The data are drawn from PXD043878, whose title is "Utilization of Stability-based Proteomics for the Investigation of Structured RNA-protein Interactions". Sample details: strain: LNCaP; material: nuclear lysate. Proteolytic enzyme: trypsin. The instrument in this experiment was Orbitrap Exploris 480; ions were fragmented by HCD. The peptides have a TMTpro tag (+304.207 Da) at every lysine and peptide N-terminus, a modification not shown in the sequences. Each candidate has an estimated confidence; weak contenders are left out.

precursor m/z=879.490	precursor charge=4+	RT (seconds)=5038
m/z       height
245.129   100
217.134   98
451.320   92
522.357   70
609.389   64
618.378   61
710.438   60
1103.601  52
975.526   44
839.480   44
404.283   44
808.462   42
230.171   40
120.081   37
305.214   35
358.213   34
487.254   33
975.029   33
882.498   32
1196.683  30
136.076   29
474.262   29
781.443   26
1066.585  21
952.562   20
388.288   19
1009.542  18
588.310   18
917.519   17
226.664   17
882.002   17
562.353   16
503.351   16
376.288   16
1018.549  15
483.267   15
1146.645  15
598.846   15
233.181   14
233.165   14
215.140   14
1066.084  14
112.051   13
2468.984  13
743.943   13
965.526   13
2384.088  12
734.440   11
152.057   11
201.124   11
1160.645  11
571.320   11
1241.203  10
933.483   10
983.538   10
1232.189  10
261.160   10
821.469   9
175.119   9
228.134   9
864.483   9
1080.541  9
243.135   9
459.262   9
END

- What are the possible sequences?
  1. VVDYTTAKEFADSLGIPFLETSAK, probability 99%

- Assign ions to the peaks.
  120.081 immonium F
136.076 immonium Y
201.124 internal SL
215.140 internal LE-CO
217.134 internal PF-CO
233.165 internal FL-CO
243.135 internal LE
245.129 internal PF
261.160 internal FL
305.214 tag ion
358.213 internal IPF
376.288 a1
404.283 b1
451.320 y1
487.254 internal PFLE
503.351 b2
522.357 y2
562.353 internal KE
598.846 y8²⁺
609.389 y3
618.378 b3
710.438 y4
734.440 internal TAKE
743.943 b8²⁺
781.443 b4
808.462 b9²⁺
821.469 y5-H2O
839.480 y5
864.483 b5-H2O
882.002 b10²⁺
882.498 b5
917.519 b11²⁺
952.562 y6
965.526 b6-H2O
975.029 b12²⁺
975.526 b12²⁺ 13C
983.538 b6
1009.542 b13-H2O²⁺
1018.549 b13²⁺
1066.084 b14-H2O²⁺
1066.585 b14-NH3²⁺
1103.601 b15²⁺
1196.683 y8

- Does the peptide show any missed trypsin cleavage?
  Yes; the enzyme missed 1, after K8.

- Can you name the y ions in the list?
  y1, y2, y3, y4, y5, y6 and y8.

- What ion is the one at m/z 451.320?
  The ion y1 gives the peak at m/z 451.320; it corresponds to the last residue (K), charge 1+.